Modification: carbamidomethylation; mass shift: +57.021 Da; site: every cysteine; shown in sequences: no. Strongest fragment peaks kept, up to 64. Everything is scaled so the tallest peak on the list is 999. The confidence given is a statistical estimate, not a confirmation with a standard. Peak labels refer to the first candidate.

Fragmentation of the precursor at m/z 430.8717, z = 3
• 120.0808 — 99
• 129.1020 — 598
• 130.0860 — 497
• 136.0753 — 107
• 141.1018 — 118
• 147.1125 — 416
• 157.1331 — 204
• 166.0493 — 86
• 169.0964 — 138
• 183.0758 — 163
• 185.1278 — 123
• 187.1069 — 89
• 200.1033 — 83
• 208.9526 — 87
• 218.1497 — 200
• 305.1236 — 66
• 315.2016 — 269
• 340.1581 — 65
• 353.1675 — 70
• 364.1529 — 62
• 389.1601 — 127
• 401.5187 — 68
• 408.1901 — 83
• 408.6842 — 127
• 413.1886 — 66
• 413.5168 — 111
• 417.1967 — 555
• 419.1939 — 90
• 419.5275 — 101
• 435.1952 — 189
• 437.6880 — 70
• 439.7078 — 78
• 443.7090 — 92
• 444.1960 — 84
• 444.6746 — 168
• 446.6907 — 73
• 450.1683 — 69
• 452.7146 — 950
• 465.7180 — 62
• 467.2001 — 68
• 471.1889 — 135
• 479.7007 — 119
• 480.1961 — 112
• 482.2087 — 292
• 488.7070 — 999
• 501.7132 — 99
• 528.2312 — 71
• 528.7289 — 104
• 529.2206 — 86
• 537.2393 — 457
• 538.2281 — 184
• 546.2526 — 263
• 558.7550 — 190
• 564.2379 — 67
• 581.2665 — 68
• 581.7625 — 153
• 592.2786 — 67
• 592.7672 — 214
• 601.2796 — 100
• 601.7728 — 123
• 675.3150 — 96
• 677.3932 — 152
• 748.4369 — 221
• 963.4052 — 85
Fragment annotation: {"imm(F)": 120.0808, "y(1)-H2O": 129.1020, "y(1)-NH3": 130.0860, "imm(Y)": 136.0753, "y(1)": 147.1125, "b(2)-NH3": 183.0758, "b(2)": 200.1033, "y(2)": 218.1497, "y(3)": 315.2016, "y(6)-NH3^2": 364.1529, "y(4)-H2O": 450.1683, "y(9)^2": 546.2526, "y(5)-NH3": 564.2379, "y(5)": 581.2665, "y(10)-H2O^2": 601.2796, "y(10)-NH3^2": 601.7728}
Candidates, best first:
  AQSFIYIDPAK plus a calcium ion in place of two protons (+37.947 Da), site not determined	fairly confident, 90%
From protein: Alpha-2-macroglobulin isoform X1 (LOC106612536, A0ABM3FAW8)
Taxon: Salmo salar
Precursor neutral mass: 1289.593 Da

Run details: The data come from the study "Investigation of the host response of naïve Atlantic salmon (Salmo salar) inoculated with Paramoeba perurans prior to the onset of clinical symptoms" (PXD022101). In terms of species, the sample is from Salmo salar. Enzymatic digestion was performed using trypsin. Fragmentation: HCD; instrument: Q Exactive.